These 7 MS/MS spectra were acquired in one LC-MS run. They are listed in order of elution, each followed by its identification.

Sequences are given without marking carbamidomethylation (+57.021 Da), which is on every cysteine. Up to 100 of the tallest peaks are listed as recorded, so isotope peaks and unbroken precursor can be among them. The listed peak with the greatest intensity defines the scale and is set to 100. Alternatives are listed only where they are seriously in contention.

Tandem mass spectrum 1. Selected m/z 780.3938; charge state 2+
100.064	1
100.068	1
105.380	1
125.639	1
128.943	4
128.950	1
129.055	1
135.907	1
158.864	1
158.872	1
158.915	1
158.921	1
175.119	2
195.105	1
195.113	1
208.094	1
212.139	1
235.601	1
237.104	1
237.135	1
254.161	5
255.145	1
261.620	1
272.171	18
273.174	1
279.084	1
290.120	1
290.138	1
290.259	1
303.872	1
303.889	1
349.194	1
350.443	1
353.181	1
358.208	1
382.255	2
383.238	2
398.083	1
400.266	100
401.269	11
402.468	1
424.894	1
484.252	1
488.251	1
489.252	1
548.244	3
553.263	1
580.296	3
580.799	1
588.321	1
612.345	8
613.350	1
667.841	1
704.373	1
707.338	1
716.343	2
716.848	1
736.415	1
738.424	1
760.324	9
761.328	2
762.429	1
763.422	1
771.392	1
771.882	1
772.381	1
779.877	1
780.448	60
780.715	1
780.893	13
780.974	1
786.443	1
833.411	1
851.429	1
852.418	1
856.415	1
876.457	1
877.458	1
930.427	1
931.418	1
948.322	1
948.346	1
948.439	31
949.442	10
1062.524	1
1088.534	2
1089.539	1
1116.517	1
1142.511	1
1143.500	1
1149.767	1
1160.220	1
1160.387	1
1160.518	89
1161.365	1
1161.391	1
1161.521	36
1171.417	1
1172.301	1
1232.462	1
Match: LTADFREDPDPRK
Confidence: 90%
What each peak is:
254.161 int. PR
382.255 y3-H2O
383.238 y3-NH3
400.266 y3
401.269 y3 isotope
548.244 int. DFRE
580.296 y9²⁺
580.799 y9²⁺ isotope
612.345 y5
613.350 y5 isotope
704.373 b6
707.338 b12²⁺
771.392 precursor-H2O²⁺
771.882 precursor-NH3²⁺
772.381 precursor-NH3²⁺ isotope
833.411 b7
856.415 y7
930.427 b8-H2O
931.418 b8-NH3
948.439 b8
949.442 b8 isotope
1142.511 b10-H2O
1143.500 b10-NH3
1160.518 b10
1161.521 b10 isotope

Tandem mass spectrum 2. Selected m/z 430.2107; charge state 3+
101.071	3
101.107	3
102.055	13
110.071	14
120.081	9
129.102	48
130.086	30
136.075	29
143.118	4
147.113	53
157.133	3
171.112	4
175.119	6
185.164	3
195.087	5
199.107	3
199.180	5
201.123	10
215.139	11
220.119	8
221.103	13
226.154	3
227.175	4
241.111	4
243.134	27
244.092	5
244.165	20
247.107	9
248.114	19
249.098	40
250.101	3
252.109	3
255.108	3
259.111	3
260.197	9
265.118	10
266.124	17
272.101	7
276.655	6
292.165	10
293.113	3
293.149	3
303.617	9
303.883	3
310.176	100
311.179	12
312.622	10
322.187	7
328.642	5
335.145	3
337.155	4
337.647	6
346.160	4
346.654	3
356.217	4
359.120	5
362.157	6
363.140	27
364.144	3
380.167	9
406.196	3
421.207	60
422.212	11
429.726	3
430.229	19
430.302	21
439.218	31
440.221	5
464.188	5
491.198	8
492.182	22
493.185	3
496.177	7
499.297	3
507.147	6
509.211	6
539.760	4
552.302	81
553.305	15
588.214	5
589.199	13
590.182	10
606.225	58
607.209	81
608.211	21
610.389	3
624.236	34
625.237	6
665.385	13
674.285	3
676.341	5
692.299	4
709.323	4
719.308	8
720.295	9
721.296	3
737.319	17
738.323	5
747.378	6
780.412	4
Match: QHNEDILEYK
Confidence: 99%
What each peak is:
101.071 a1
101.107 imm K
102.055 imm E
110.071 imm H
129.102 y1-H2O
130.086 y1-NH3
136.075 imm Y
147.113 y1
199.180 int. IL-CO
215.139 int. LE-CO
227.175 int. IL
243.134 int. LE
244.092 int. NE
248.114 b2-H2O
249.098 b2-NH3
250.101 b2-NH3 isotope
252.109 int. HN
255.108 b4²⁺
265.118 int. EY-CO
266.124 b2
276.655 y4²⁺
292.165 y2-H2O
293.113 int. EY
293.149 y2-NH3
303.617 b5-H2O²⁺
310.176 y2
311.179 y2 isotope
312.622 b5²⁺
356.217 int. ILE
359.120 int. NED
362.157 b3-H2O
363.140 b3-NH3
364.144 b3-NH3 isotope
380.167 b3
406.196 int. LEY
421.207 y3-H2O
422.212 y3-H2O isotope
439.218 y3
440.221 y3 isotope
491.198 b4-H2O
492.182 b4-NH3
493.185 b4-NH3 isotope
496.177 int. HNED
509.211 b4
552.302 y4
553.305 y4 isotope
606.225 b5-H2O
607.209 b5-NH3
608.211 b5-NH3 isotope
624.236 b5
625.237 b5 isotope
665.385 y5
709.323 a6
719.308 b6-H2O
720.295 b6-NH3
721.296 b6-NH3 isotope
737.319 b6
738.323 b6 isotope
780.412 y6

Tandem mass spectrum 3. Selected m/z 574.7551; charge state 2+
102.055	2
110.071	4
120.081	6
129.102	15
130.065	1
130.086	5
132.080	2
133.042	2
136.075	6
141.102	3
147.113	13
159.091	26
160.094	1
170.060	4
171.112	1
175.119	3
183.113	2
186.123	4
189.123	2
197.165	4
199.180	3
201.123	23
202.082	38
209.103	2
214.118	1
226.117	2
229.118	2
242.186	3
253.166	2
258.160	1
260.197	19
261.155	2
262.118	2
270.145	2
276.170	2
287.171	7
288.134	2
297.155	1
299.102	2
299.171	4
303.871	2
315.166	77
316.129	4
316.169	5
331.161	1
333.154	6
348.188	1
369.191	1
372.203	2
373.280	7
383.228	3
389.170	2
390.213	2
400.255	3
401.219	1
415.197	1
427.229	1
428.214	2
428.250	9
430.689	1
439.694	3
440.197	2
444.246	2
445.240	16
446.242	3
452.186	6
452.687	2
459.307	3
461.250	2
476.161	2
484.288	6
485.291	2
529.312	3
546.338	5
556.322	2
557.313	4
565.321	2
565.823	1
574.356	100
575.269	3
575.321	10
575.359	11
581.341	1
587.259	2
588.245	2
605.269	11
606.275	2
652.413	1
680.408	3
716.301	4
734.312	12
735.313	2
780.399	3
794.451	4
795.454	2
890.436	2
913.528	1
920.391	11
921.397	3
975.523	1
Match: DLWECPSNK
Confidence: 99%
What each peak is:
102.055 imm E
129.102 y1-H2O
130.086 y1-NH3
133.042 imm C(cam)
147.113 y1
159.091 imm W
160.094 imm W isotope
201.123 a2
214.118 y4-H2O²⁺
229.118 b2
261.155 y2
331.161 y3-NH3
348.188 y3
415.197 b3
427.229 y4-H2O
428.214 y4-NH3
445.240 y4
446.242 y4 isotope
452.186 y7-NH3²⁺
452.687 y7-NH3²⁺ isotope
476.161 int. WEC
587.259 y5-H2O
588.245 y5-NH3
605.269 y5
606.275 y5 isotope
716.301 y6-H2O
734.312 y6
735.313 y6 isotope
920.391 y7
921.397 y7 isotope

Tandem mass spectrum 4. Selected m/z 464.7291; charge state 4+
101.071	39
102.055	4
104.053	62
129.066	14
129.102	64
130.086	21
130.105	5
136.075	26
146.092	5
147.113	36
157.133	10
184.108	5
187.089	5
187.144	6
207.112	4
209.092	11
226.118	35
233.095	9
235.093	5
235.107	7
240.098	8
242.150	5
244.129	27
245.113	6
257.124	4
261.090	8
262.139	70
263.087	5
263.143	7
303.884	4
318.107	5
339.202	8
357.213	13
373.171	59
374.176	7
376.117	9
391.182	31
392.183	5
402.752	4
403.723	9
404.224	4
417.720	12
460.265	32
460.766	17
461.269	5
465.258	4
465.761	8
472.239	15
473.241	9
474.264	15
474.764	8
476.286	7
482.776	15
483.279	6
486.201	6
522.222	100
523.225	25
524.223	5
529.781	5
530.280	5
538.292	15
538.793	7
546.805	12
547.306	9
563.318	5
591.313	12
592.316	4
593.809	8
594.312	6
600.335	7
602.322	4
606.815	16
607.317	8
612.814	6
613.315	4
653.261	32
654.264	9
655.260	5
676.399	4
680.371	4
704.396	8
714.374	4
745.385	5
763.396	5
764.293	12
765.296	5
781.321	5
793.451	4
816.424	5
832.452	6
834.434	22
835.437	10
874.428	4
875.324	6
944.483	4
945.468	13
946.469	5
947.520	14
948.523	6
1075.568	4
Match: DKLDKYAIQQMMEDK
Confidence: 99%
What each peak is:
101.071 imm Q
102.055 imm E
104.053 imm M
129.102 y1-H2O
130.086 y1-NH3
130.105 y1-H2O isotope
136.075 imm Y
147.113 y1
187.089 y3-H2O²⁺
207.112 int. YA-CO
226.118 b2-H2O
233.095 int. ME-CO
235.093 int. MM-CO
235.107 int. YA
242.150 int. IQ
244.129 b2
245.113 y2-NH3
257.124 int. QQ
261.090 int. ME
262.139 y2
263.087 int. MM
263.143 y2 isotope
339.202 b3-H2O
357.213 b3
373.171 y3-H2O
374.176 y3-H2O isotope
376.117 int. MED
391.182 y3
392.183 y3 isotope
417.720 b7²⁺
472.239 b4
473.241 b4 isotope
474.264 b8²⁺
474.764 b8²⁺ isotope
476.286 int. KYAI
522.222 y4
523.225 y4 isotope
524.223 y4 2nd isotope
529.781 b9-NH3²⁺
530.280 b9-NH3²⁺ isotope
538.292 b9²⁺
538.793 b9²⁺ isotope
593.809 b10-NH3²⁺
594.312 b10-NH3²⁺ isotope
600.335 b5
602.322 b10²⁺
653.261 y5
654.264 y5 isotope
745.385 b6-H2O
763.396 b6
764.293 y6-NH3
765.296 y6-NH3 isotope
781.321 y6
816.424 b7-H2O
834.434 b7
835.437 b7 isotope
947.520 b8
948.523 b8 isotope
1075.568 b9

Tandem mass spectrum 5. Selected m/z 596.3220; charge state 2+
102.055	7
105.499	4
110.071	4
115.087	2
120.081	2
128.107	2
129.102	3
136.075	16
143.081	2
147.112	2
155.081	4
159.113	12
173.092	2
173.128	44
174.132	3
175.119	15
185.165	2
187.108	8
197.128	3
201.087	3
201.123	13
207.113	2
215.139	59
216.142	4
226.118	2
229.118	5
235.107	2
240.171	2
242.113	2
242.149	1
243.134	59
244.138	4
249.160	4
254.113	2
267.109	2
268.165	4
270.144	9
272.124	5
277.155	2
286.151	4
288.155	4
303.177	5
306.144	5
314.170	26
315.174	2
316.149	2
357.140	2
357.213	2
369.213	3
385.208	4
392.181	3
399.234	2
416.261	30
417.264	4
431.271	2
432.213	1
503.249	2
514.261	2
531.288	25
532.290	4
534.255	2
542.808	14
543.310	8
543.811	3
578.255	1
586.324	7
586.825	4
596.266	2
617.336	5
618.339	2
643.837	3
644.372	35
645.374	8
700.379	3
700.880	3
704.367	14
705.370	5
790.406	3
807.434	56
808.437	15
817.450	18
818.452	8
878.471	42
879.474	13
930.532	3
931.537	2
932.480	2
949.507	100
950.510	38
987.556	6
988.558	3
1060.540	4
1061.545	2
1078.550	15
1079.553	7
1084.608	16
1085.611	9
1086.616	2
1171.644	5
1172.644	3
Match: LEAAYLDLQR
Confidence: 99%
What each peak is:
102.055 imm E
115.087 int. AA-CO
136.075 imm Y
143.081 int. AA
173.092 int. EA-CO
175.119 y1
201.087 int. EA
207.113 int. AY-CO
215.139 a2
216.142 a2 isotope
229.118 int. LD
235.107 int. AY
242.149 int. LQ
243.134 b2
244.138 b2 isotope
249.160 int. YL-CO
254.113 int. EAA-H2O
272.124 int. EAA
277.155 int. YL
286.151 y2-NH3
303.177 y2
306.144 int. AAY
314.170 b3
315.174 b3 isotope
357.213 a4
385.208 b4
392.181 int. YLD
399.234 y3-NH3
416.261 y3
417.264 y3 isotope
514.261 y4-NH3
531.288 y4
532.290 y4 isotope
644.372 y5
645.374 y5 isotope
790.406 y6-NH3
807.434 y6
808.437 y6 isotope
878.471 y7
879.474 y7 isotope
932.480 y8-NH3
949.507 y8
950.510 y8 isotope
1060.540 y9-H2O
1061.545 y9-H2O isotope
1078.550 y9
1079.553 y9 isotope
Probable second peptide in the scan: SISVIDSPGILSGEKQR (3+), giving b2 201.123, b3 288.155, y3 431.271, y5 617.336, y6 704.367, y7 817.450, y8 930.532, y9 987.556, y10 1084.608, y11 1171.644

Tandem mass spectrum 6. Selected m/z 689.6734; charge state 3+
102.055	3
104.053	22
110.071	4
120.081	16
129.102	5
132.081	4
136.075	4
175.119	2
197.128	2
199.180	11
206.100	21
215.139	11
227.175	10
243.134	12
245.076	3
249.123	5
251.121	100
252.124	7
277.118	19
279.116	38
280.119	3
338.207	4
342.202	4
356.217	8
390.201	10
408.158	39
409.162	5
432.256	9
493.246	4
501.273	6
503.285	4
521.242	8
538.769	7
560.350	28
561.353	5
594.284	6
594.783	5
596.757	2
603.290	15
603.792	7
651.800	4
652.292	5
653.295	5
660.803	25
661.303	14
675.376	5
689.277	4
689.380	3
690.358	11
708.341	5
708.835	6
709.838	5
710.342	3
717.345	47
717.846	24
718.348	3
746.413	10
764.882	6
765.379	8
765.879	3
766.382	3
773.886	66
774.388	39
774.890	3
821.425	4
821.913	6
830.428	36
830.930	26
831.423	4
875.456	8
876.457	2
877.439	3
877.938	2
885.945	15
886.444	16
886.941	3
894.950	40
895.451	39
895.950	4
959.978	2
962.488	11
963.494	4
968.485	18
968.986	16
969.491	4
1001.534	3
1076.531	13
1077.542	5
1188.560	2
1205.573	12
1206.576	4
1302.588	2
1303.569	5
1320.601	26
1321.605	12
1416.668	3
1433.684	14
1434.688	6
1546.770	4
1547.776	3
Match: MFEILLDENSEADKREK
Confidence: 99%
What each peak is:
102.055 imm E
104.053 imm M
120.081 imm F
129.102 y1-H2O
199.180 int. IL-CO
215.139 int. EI-CO
227.175 int. IL
243.134 int. EI
245.076 int. DE
249.123 int. FE-CO
251.121 a2
252.124 a2 isotope
277.118 int. FE
279.116 b2
280.119 b2 isotope
338.207 int. EIL-H2O
342.202 int. LLD
356.217 int. EIL
390.201 int. FEI
408.158 b3
409.162 b3 isotope
432.256 y3
493.246 a4
503.285 int. FEIL
521.242 b4
538.769 y9²⁺
560.350 y4
561.353 y4 isotope
594.284 y10-H2O²⁺
594.783 y10-H2O²⁺ isotope
603.290 y10²⁺
603.792 y10²⁺ isotope
651.800 y11-H2O²⁺
652.292 y11-NH3²⁺
660.803 y11²⁺
661.303 y11²⁺ isotope
675.376 y5
708.341 y12-H2O²⁺
708.835 y12-NH3²⁺
717.345 y12²⁺
717.846 y12²⁺ isotope
718.348 y12²⁺ 2nd isotope
746.413 y6
764.882 y13-H2O²⁺
765.379 y13-NH3²⁺
765.879 y13-NH3²⁺ isotope
766.382 y13-NH3²⁺ 2nd isotope
773.886 y13²⁺
774.388 y13²⁺ isotope
774.890 y13²⁺ 2nd isotope
821.425 y14-H2O²⁺
821.913 y14-NH3²⁺
830.428 y14²⁺
830.930 y14²⁺ isotope
875.456 y7
876.457 y7 isotope
885.945 y15-H2O²⁺
886.444 y15-H2O²⁺ isotope
886.941 y15-H2O²⁺ 2nd isotope
894.950 y15²⁺
895.451 y15²⁺ isotope
895.950 y15²⁺ 2nd isotope
959.978 y16-NH3²⁺
962.488 y8
963.494 y8 isotope
968.485 y16²⁺
968.986 y16²⁺ isotope
969.491 y16²⁺ 2nd isotope
1076.531 y9
1077.542 y9 isotope
1205.573 y10
1206.576 y10 isotope
1302.588 y11-H2O
1320.601 y11
1321.605 y11 isotope
1416.668 y12-NH3
1433.684 y12
1434.688 y12 isotope
1546.770 y13
1547.776 y13 isotope

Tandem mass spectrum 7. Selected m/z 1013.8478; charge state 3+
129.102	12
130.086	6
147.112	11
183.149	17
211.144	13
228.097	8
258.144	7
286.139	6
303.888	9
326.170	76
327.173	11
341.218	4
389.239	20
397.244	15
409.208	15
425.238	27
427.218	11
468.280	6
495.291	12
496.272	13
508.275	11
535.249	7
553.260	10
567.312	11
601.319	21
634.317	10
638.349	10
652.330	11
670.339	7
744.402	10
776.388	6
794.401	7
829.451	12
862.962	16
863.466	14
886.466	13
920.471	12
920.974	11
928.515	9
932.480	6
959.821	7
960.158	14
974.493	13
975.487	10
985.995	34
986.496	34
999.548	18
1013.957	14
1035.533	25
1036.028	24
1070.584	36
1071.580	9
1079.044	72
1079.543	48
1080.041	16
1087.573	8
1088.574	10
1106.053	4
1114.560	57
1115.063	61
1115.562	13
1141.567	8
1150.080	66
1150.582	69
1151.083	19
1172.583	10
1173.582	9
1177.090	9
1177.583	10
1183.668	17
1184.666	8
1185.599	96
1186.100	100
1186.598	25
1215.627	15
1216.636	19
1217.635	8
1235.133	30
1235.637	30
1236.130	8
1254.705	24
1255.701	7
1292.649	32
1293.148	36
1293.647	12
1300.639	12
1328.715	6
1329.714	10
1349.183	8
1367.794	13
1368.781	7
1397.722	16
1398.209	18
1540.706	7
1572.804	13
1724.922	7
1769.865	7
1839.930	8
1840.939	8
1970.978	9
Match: GSTPLDVAAASVMDNNELALALREPDLEK
Confidence: 99%
What each peak is:
129.102 y1-H2O
130.086 y1-NH3
147.112 y1
183.149 int. PL-CO
211.144 int. PL
228.097 b3-H2O
258.144 y2-H2O
286.139 int. STP
326.170 int. PLD
327.173 int. PLD isotope
389.239 y3
425.238 int. PLDV
427.218 int. TPLD
496.272 int. PLDVA
553.260 b6-H2O
567.312 int. PLDVAA
601.319 y5
652.330 b7-H2O
670.339 b7
794.401 b9-H2O
862.962 y15²⁺
863.466 y15²⁺ isotope
886.466 y7
920.471 y16²⁺
920.974 y16²⁺ isotope
985.995 y17²⁺
986.496 y17²⁺ isotope
999.548 y8
1035.533 y18²⁺
1036.028 y18²⁺ isotope
1070.584 y9
1071.580 y9 isotope
1079.044 y19²⁺
1079.543 y19²⁺ isotope
1080.041 y19²⁺ 2nd isotope
1114.560 y20²⁺
1115.063 y20²⁺ isotope
1115.562 y20²⁺ 2nd isotope
1141.567 y21-NH3²⁺
1150.080 y21²⁺
1150.582 y21²⁺ isotope
1151.083 y21²⁺ 2nd isotope
1177.090 y22-NH3²⁺
1177.583 y22-NH3²⁺ isotope
1183.668 y10
1184.666 y10 isotope
1185.599 y22²⁺
1186.100 y22²⁺ isotope
1186.598 y22²⁺ 2nd isotope
1235.133 y23²⁺
1235.637 y23²⁺ isotope
1236.130 y23²⁺ 2nd isotope
1254.705 y11
1255.701 y11 isotope
1292.649 y24²⁺
1293.148 y24²⁺ isotope
1293.647 y24²⁺ 2nd isotope
1349.183 y25²⁺
1367.794 y12
1397.722 y26²⁺
1724.922 y15
1839.930 y16
1840.939 y16 isotope
1970.978 y17

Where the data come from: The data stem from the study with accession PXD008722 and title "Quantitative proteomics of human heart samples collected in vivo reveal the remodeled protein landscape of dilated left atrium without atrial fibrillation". In terms of species, the sample is from Homo sapiens. Sample conditions: material: right atrium biopsy; clinical group: mitral valve regurgitation; fraction: 9. For digestion, trypsin was used. Spectra were recorded on Q Exactive using HCD fragmentation.